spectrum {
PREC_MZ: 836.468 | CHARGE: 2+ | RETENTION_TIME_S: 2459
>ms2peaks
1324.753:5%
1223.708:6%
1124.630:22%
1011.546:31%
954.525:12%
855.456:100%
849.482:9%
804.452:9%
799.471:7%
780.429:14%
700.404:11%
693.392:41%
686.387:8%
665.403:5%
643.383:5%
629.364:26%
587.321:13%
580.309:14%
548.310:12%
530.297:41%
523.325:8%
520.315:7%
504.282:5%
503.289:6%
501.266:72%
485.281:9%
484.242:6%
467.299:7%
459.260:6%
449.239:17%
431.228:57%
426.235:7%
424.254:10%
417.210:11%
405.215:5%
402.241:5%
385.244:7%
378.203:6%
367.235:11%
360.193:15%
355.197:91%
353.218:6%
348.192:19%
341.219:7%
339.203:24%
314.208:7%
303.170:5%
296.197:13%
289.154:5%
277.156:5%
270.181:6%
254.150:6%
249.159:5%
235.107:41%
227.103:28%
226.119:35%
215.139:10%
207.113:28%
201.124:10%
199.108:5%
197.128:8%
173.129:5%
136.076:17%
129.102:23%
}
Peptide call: AYLTVLGVPEKPQISG (prob. 99%)
Elemental formula: C77H126N18O23
Calculated mass: 1670.9243 Da
Explained intensity: 84%
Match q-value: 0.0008
Peptide ends: one end was not made by the enzyme
Peaks accounted for: immonium Y 136.076, TV-CO internal 173.129, VP internal 197.128, PE-CO internal 199.108, TV internal 201.124, a2 207.113, LT internal 215.139, PQ internal 226.119, PE internal 227.103, b2 235.107, YL-CO internal 249.159, GVP internal 254.150, VLG internal 270.181, YL internal 277.156, LTV-H2O internal 296.197, LTV internal 314.208, PQI internal 339.203, b3 348.192, PEK internal 355.197, YLT-H2O internal 360.193, LGVP internal 367.235, YLT internal 378.203, PQIS internal 426.235, b4-H2O 431.228, b4 449.239, KPQI internal 467.299, y5-NH3 484.242, y5 501.266, a5 520.315, b5-H2O 530.297, b5 548.310, PEKPQ internal 580.309, y6 629.364, b6-H2O 643.383, PEKPQI internal 693.392, b7-H2O 700.404, b8-H2O 799.471, y8 855.456, y9 954.525, y10 1011.546, y11 1124.630, y12 1223.708, y13 1324.753

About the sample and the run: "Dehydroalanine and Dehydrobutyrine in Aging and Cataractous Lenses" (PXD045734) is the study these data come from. Sample: Homo sapiens. Lens regions homogenized and split into water-soluble, urea-soluble and urea-insoluble fractions; reduced, alkylated, trypsin-digested, STAGE-tip cleaned; nanoLC C18 90-min gradient, Q Exactive Plus, data-dependent HCD MS/MS. The sample: material: lens fiber cells; extract: urea-insoluble fraction. Protease: trypsin. How were the ions fragmented? By HCD.